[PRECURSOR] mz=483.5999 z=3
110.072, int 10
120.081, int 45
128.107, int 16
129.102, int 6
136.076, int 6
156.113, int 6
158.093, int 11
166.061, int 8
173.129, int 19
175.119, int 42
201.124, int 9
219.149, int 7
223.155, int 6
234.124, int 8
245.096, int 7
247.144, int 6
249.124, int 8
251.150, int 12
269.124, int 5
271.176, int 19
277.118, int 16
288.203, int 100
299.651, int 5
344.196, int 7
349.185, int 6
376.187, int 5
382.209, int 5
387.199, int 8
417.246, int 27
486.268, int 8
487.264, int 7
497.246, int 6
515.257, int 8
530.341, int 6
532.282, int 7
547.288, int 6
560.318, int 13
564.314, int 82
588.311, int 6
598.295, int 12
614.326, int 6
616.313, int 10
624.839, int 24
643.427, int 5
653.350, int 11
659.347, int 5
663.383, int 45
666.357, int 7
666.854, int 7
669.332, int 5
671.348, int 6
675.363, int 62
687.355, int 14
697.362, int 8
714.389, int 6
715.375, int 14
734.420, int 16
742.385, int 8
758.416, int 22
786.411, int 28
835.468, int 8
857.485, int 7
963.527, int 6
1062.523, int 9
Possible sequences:
- VTERQTAVFEIR 0.99
Modifications: none
Formula: C63H105N19O20
Precursor error: -0.3 ppm
Cleavages seen: 11 of 11
Peak assignments: F immonium = 120.08, y1-17 = 158.09, a2 = 173.13, y1 = 175.12, b2 = 201.12, internal-VF-28 = 219.15, internal-VF = 247.14, internal-FE-28 = 249.12, y2-17 = 271.18, internal-FE = 277.12, y2 = 288.20, b6-18^2+ = 349.19, internal-VFE = 376.19, internal-TER = 387.20, y3 = 417.25, b4 = 486.27, internal-TERQ = 515.26, y4-17 = 547.29, y9^2+ = 560.32, y4 = 564.31, b5 = 614.33, y10^2+ = 624.84, y5 = 663.38, y11-18^2+ = 666.36, y11-17^2+ = 666.85, y11^2+ = 675.36, b6-18 = 697.36, b6 = 715.38, y6 = 734.42, a7 = 758.42, b7 = 786.41, y7 = 835.47, y8 = 963.53

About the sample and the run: Recorded for this sample: run type: standard. Tandem mass spectra were obtained by HCD. No biological sample was used; the peptides were synthesised.